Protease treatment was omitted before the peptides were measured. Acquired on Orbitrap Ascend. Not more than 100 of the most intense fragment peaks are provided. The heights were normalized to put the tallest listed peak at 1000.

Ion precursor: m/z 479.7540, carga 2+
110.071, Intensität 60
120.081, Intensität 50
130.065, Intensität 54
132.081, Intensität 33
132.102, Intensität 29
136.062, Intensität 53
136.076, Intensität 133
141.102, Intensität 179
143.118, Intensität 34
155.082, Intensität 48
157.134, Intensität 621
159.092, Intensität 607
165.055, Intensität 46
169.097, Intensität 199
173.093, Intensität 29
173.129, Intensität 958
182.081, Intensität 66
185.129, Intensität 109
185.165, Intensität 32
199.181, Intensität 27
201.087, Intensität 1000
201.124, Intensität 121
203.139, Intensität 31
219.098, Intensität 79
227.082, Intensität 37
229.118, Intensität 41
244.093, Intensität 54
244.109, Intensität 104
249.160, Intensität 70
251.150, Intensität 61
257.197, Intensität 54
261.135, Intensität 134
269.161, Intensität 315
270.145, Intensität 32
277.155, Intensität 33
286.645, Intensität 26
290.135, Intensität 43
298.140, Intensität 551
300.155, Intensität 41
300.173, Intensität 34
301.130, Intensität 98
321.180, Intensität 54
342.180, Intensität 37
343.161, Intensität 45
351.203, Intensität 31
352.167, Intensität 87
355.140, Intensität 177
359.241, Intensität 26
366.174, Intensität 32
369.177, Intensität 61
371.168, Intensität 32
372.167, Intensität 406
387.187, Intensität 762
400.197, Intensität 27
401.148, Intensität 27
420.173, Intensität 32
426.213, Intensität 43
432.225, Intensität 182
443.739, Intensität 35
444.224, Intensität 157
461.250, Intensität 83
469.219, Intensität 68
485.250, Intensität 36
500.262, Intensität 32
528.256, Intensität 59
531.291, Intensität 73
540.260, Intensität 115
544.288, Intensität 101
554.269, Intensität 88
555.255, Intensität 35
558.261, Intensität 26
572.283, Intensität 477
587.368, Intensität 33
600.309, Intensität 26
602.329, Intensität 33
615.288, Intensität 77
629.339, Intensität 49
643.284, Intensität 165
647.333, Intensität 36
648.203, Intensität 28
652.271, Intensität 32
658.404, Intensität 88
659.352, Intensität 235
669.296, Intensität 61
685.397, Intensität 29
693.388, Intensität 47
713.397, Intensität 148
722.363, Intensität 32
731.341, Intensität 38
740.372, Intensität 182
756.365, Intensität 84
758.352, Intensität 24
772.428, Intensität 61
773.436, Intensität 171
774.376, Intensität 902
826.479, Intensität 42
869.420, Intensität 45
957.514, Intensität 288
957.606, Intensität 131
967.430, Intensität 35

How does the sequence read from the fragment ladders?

The precursor at m/z 479.7540, charge 2+, has a neutral mass of 957.493 Da.

We read the y series from the C-terminus, starting from water plus a proton (19.018):
y1 132.102: +113.084 = L/I
y2 269.161: +137.059 = H
y3 432.225: +163.064 = Y
y4 531.291: +99.066 = V
y5 602.329: +71.038 = A
y6 659.352: +57.023 = G
y7 774.376: +115.024 = D
Interval from the last y ion to the full peptide (MH+): 184.12 = a gap that fits A + L/I (order open)

b ladder from the N-terminus, baseline proton = 1.007:
b2 185.129: +184.122 = a gap that fits A + L/I (order open)
b3 300.155: +115.026 = D

That gives [184.122]DGAVYHL; these steps do not settle the rest. Any L could be I.

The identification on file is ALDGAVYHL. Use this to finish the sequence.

AL weighs 184.121, for the gap of 184.122.
Peptide mass: 957.492 Da (calculated).

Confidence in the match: 0.99
Peak assignments: 110.071 = imm H, 132.102 = y1+, 136.076 = imm Y, 157.134 = a2+, 185.129 = b2+, 244.093 = int DGA, 251.150 = y2-H2O+, 269.161 = y2+, 300.155 = b3+, 343.161 = int DGAV, 400.197 = int VYH, 432.225 = y3+, 531.291 = y4+, 602.329 = y5+, 659.352 = y6+, 756.365 = y7-H2O+, 774.376 = y7+
Likely co-fragmented peptide: SLWGQPAEA [z=2] - 201.124 = b2+, 219.098 = y2+, 290.135 = y3+, 387.187 = y4+, 444.224 = b4+, 572.283 = b5+, 740.372 = b7+, 758.352 = y7+, 869.420 = b8+